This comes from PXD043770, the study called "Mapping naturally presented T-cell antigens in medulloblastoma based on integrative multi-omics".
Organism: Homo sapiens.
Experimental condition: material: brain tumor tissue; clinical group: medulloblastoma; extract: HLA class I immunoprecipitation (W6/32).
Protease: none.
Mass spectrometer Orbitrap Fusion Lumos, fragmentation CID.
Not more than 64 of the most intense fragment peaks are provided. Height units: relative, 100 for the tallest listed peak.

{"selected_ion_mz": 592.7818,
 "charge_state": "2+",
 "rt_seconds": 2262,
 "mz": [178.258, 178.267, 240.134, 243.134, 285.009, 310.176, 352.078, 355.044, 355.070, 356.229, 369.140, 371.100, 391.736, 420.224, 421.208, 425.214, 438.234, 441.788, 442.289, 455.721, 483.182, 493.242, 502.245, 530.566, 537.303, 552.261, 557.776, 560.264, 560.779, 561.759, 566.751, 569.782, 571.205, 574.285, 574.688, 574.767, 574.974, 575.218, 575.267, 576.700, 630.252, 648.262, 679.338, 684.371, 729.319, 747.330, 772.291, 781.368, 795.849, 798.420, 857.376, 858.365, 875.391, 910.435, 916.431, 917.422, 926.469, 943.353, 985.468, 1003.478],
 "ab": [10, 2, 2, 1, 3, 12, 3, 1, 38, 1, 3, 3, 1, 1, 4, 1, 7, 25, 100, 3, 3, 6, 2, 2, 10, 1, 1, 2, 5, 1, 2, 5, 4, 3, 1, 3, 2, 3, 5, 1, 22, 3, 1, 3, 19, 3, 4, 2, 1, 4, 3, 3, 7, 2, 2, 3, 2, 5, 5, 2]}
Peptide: EEQNFVQKY
Certainty: secure, 99%
Other candidates: nothing close
PTMs: none
Elemental formula: C53H77N13O18
Calculated monoisotopic mass: 1183.5510 Da
Precursor mass error: -1.6 ppm
Cleavages seen: 7 of 8
From protein: C-type lectin domain family 10 member A (CLEC10A, Q8IUN9)
Protein's organism: Homo sapiens
Precursor neutral mass: 1183.549 Da
Residues the ladder does not order: none
Annotated peaks: [(310.18, "y2+"), (356.23, "internal VQK"), (369.14, "b3-H2O+"), (420.22, "y3-H2O+"), (421.21, "y3-NH3+"), (438.23, "y3+"), (483.18, "b4-H2O+"), (493.24, "b8-H2O++"), (502.25, "b8++"), (537.30, "y4+"), (630.25, "b5-H2O+"), (648.26, "b5+"), (684.37, "y5+"), (729.32, "b6-H2O+"), (747.33, "b6+"), (798.42, "y6+"), (857.38, "b7-H2O+"), (858.37, "b7-NH3+"), (875.39, "b7+"), (926.47, "y7+"), (985.47, "b8-H2O+"), (1003.48, "b8+")]